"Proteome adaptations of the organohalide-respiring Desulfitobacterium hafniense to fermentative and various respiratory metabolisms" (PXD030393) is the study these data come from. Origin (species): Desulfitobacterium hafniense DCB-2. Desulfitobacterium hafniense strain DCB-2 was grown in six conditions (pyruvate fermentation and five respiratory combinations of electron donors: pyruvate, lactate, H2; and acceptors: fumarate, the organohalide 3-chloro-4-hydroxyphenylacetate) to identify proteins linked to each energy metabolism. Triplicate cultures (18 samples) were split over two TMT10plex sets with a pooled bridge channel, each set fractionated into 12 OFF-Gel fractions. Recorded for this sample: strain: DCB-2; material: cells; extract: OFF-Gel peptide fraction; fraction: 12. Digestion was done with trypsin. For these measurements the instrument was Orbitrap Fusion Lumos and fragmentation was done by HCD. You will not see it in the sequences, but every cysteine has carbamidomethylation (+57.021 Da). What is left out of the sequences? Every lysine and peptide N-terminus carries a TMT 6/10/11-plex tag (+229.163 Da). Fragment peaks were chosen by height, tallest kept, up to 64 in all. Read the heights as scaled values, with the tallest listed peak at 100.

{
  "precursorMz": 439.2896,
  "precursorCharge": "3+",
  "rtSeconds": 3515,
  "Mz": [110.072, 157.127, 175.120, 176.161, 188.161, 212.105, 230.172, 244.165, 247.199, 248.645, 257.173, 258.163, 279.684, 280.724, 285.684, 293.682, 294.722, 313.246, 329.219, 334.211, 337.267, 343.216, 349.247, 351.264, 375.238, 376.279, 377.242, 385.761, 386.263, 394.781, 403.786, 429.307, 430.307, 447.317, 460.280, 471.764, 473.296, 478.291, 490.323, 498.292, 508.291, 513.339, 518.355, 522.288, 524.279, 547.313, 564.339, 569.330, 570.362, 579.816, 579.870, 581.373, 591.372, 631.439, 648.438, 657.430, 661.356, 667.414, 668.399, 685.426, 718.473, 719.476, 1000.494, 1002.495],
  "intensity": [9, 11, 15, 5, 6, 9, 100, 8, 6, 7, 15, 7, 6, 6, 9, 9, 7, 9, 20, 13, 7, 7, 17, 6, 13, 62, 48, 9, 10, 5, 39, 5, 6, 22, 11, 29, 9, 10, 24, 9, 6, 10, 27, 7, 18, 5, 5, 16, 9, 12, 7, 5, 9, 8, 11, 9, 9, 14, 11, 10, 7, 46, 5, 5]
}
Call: REAVIAAK (confident)
Molecular formula: C53[13C]8H108N14[15N]2O15
Monoisotopic mass: 1314.8389 Da
Mass error: +6.1 ppm
Explained intensity: 37%
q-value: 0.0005
Protein's organism: Desulfitobacterium hafniense
Residues the ladder does not order: R1-E2
Fragment ions: 230.17 is tag ion, 258.16 is b2²⁺, 293.68 is b3²⁺, 334.21 is b4-H2O²⁺, 343.22 is b4²⁺, 376.28 is y1, 429.31 is y2-H2O, 447.32 is y2, 498.29 is b2-NH3, 518.36 is y3, 569.33 is b3-NH3, 631.44 is y4, 657.43 is a4, 667.41 is b4-H2O, 668.40 is b4-NH3, 685.43 is b4